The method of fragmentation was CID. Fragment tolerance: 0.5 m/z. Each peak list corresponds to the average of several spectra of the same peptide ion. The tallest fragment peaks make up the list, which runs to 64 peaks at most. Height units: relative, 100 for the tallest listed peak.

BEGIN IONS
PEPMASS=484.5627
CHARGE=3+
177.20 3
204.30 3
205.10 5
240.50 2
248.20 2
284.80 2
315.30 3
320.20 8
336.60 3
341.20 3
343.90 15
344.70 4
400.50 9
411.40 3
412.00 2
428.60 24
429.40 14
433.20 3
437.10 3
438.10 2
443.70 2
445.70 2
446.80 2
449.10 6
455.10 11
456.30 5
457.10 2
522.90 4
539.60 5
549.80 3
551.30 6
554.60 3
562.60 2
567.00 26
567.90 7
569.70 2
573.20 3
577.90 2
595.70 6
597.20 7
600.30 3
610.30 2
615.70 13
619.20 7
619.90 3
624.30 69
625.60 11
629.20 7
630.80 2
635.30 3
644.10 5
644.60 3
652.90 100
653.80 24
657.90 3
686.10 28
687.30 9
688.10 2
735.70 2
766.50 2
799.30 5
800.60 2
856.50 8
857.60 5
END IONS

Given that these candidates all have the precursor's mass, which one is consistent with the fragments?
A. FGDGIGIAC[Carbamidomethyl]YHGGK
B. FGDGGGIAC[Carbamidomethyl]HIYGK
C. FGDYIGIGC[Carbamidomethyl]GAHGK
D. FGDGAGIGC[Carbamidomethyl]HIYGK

C
Ion matches (b and y): 6 for A, 7 for B, 17 for C and 7 for D.

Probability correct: 0.99
Ions assigned: 341.20 (y3+), 629.20 (y6+), 686.10 (y7+), 343.90 (y7++), 799.30 (y8+), 400.50 (y8++), 856.50 (y9+), 428.60 (y9++), 567.00 (y11++), 624.30 (y12++), 652.90 (y13++), 205.10 (b2+), 320.20 (b3+), 455.10 (a4+), 857.60 (y9+ isotope)